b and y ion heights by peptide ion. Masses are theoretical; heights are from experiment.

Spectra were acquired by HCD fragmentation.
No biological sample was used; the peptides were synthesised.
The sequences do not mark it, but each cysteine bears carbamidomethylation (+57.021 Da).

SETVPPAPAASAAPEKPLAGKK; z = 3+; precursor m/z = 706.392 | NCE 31
147.113:30 y1|217.082:180 b2|318.130:180 b3|332.229:10 y3|403.266:20 y4|
417.198:20 b4|484.300:20 y9(2+)|613.403:90 y6|718.417:70 y15(2+)|741.498:20 y7|
753.936:30 y16(2+)|802.462:80 y17(2+)|850.988:999 y18(2+)|900.523:20 y19(2+)|967.594:60 y9|
1038.631:20 y10|1109.668:10 y11|1196.700:20 y12|1435.827:40 y15

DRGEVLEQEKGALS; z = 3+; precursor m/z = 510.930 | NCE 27
106.050:569 y1|219.134:170 y2|272.135:20 b2|335.680:70 b6(2+)|366.698:50 y7(2+)|
400.201:100 b7(2+)|431.219:30 y8(2+)|458.199:180 b4|464.230:10 b8(2+)|475.287:110 y5|
487.761:20 y9(2+)|528.751:10 b9(2+)|557.268:999 b5|592.799:20 b10(2+)|604.330:210 y6|
621.310:150 b11(2+)|656.828:829 b12(2+)|670.352:689 b6|713.370:220 b13(2+)|732.389:220 y7|
799.394:340 b7|861.431:150 y8|927.453:100 b8|1056.496:110 b9

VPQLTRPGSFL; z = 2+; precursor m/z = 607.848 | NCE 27
197.128:60 b2|279.170:20 y2|325.187:30 b3|438.271:30 b4|509.788:20 y9(2+)|
520.277:70 y5|542.301:40 b10(2+)|558.314:999 y10(2+)|676.378:30 y6|695.420:50 b6|
777.425:120 y7|890.509:150 y8|1018.568:160 y9|1115.621:30 y10

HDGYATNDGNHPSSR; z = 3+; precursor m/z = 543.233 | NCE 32
175.119:70 y1|223.622:90 y4(2+)|253.093:390 b2|292.151:130 y5(2+)|377.683:160 y7(2+)|
446.236:999 y4|473.178:80 b4|544.215:110 b5|578.260:70 y11(2+)|583.295:190 y5|
591.732:80 b11(2+)|688.303:90 y13(2+)|745.816:90 y14(2+)|754.359:100 y7|869.386:60 y8|
874.333:80 b8|983.429:90 y9|1045.397:150 b10|1084.477:80 y10

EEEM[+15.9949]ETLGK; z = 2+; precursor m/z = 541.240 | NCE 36
147.113:220 y1|204.134:999 y2|317.218:440 y3|347.676:20 y6(2+)|418.266:340 y4|
547.309:300 y5|694.344:140 y6|823.387:120 y7|952.429:20 y8

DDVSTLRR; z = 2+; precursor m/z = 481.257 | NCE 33
175.119:210 y1|231.061:110 b2|273.180:20 y4(2+)|316.696:50 y5(2+)|330.130:40 b3|
366.230:999 y6(2+)|423.743:400 y7(2+)|545.352:20 y4|632.384:50 y5|787.394:50 b7

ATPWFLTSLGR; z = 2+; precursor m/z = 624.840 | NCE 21
173.092:30 b2|432.257:20 y4|533.304:30 y5|538.798:999 y9(2+)|589.322:20 y10(2+)|
603.293:10 b5|646.388:40 y6|793.457:50 y7|979.536:20 y8|1076.589:50 y9

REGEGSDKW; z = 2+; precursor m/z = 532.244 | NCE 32
205.097:140 y1|286.151:20 b2|333.192:90 y2|343.172:20 b3|430.199:30 b8(2+)|
448.219:20 y3|472.215:120 b4|529.237:110 b5|592.273:10 y5|616.269:210 b6|
731.295:999 b7|859.390:380 b8

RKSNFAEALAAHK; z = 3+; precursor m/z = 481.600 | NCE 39
147.113:999 y1|284.172:988 y2|285.203:57 b2|305.687:45 y6(2+)|317.177:148 b5(2+)|
352.696:148 b6(2+)|355.209:511 y3|372.235:57 b3|417.217:45 b7(2+)|426.246:601 y4|
452.735:125 b8(2+)|486.278:443 b4|509.277:45 b9(2+)|539.330:409 y5|610.367:556 y6|
633.347:216 b5|704.384:182 b6|739.410:409 y7|810.447:193 y8|833.426:136 b7|
904.464:91 b8|1159.622:57 b11

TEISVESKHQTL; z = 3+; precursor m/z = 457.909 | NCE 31
132.102:260 y1|231.098:999 b2|233.150:280 y2|344.182:110 b3|421.722:200 y7(2+)|
471.256:250 y8(2+)|498.267:320 y4|506.259:110 b9(2+)|514.772:659 y9(2+)|571.314:300 y10(2+)|
713.394:360 y6|842.437:559 y7|941.505:200 y8|1011.511:120 b9|1028.537:390 y9

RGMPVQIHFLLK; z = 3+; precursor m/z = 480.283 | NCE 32
147.113:440 y1|173.089:110 b3(2+)|214.130:30 b2|221.615:110 b4(2+)|260.197:160 y2|
271.149:60 b5(2+)|329.208:130 y5(2+)|335.179:100 b6(2+)|345.170:999 b3|373.281:90 y3|
385.750:30 y6(2+)|391.721:40 b7(2+)|442.223:40 b4|460.250:969 b8(2+)|520.349:230 y4|
533.784:719 b9(2+)|541.292:619 b5|547.840:20 y9(2+)|590.326:290 b10(2+)|646.868:50 b11(2+)|
657.408:330 y5|669.350:470 b6|770.492:200 y6|782.434:360 b7|898.551:120 y7|
919.493:60 b8